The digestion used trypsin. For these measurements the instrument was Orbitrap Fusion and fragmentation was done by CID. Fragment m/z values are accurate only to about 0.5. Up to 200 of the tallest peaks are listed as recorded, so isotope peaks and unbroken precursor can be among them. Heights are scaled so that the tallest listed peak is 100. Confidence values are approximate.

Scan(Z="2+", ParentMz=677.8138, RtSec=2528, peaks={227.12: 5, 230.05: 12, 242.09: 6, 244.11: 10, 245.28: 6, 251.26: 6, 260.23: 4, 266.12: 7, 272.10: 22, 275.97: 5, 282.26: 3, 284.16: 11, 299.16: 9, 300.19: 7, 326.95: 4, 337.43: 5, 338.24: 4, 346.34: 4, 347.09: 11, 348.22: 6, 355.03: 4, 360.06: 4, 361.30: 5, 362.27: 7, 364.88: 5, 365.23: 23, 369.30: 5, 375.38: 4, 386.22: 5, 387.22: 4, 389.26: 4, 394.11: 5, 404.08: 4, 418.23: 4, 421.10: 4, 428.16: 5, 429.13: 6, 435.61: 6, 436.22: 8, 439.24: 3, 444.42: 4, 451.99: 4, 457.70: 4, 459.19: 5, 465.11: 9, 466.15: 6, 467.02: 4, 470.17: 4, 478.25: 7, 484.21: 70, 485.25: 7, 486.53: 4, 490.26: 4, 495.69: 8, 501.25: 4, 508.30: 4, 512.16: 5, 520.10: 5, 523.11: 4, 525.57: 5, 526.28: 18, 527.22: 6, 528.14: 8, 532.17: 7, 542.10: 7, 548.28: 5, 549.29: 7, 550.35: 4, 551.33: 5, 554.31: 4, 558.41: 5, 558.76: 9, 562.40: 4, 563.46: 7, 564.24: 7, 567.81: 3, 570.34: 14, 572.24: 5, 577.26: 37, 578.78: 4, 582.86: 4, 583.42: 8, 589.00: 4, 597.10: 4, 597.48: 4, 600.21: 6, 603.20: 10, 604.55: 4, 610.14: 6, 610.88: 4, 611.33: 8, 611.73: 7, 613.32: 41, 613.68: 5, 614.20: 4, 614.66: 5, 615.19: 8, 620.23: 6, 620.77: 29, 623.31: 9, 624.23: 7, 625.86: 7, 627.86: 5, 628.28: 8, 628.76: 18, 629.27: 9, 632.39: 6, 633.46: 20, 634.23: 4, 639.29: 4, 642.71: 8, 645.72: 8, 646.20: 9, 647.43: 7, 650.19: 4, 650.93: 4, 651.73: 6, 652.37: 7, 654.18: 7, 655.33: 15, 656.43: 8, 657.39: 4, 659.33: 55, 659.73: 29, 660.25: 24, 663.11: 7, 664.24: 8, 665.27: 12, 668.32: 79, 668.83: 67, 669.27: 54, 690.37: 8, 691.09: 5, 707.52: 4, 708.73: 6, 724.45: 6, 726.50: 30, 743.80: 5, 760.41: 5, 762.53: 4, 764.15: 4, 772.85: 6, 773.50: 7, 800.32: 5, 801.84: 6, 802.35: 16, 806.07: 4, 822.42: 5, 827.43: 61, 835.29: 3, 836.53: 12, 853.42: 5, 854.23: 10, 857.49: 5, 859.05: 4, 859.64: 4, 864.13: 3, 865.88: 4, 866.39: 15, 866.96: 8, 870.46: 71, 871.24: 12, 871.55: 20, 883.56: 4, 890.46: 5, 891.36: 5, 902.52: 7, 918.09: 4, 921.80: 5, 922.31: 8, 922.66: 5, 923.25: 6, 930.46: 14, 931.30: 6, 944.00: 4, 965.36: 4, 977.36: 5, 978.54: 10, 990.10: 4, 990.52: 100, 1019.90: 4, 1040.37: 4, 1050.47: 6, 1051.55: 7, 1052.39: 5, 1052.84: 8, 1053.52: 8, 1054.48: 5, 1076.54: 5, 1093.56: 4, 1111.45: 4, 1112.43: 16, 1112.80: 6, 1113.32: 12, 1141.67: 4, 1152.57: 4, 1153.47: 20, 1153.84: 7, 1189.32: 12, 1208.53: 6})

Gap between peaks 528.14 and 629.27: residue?
The interval measures 101.13 and matches threonine (T), residue mass 101.05.

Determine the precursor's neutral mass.
Neutral mass = 2 × (m/z − 1.00728) = 1353.613 Da.

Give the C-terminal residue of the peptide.
Lysine, symbol K.

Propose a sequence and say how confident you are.
NSYYTLEEAHK, probability 0.99

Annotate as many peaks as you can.
284.16 -> y2 | 347.09 -> b3-H2O | 365.23 -> b3 | 484.21 -> y4 | 485.25 -> y4 13C | 528.14 -> b4 | 577.26 -> y9²⁺ | 613.32 -> y5 | 620.77 -> y10²⁺ | 629.27 -> b5 | 668.32 -> prec-H2O²⁺ | 726.50 -> y6 | 827.43 -> y7 | 990.52 -> y8 | 1053.52 -> b9-H2O | 1153.47 -> y9 | 1208.53 -> b10